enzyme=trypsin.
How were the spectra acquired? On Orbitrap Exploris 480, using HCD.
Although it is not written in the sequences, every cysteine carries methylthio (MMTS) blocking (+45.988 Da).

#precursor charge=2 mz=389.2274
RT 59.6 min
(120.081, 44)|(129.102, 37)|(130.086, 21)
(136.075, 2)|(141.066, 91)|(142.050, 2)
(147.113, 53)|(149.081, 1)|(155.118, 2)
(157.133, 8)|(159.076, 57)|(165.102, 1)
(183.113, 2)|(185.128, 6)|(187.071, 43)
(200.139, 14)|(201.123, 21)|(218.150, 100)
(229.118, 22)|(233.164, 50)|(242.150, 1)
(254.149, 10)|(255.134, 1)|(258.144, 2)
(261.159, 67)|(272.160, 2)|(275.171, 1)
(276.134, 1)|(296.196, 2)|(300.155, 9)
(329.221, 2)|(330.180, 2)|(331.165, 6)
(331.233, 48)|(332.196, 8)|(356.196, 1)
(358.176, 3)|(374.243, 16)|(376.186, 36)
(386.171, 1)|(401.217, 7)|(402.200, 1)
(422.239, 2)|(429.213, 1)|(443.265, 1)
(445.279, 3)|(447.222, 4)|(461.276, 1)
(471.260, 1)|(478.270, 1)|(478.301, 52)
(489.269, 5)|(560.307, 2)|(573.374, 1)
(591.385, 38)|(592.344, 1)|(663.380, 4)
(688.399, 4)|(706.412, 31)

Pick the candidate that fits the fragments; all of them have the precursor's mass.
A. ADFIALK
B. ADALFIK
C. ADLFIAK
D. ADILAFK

Choice C, ADLFIAK.

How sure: 0.99
Identified fragments:
- 120.081: imm(F)
- 129.102: y1-H2O
- 130.086: y1-NH3
- 147.113: y1
- 157.133: internal IA-CO
- 159.076: a2
- 185.128: internal IA
- 187.071: b2
- 200.139: y2-H2O
- 201.123: y2-NH3
- 218.150: y2
- 229.118: internal DL
- 233.164: internal LF-CO
- 261.159: internal LF
- 272.160: a3
- 296.196: y5^2
- 300.155: b3
- 331.233: y3
- 332.196: internal FIA
- 374.243: internal LFI
- 376.186: internal DLF
- 429.213: b4-H2O
- 445.279: internal LFIA
- 447.222: b4
- 461.276: y4-NH3
- 478.301: y4
- 489.269: internal DLFI
- 560.307: b5
- 591.385: y5
- 688.399: y6-H2O
- 706.412: y6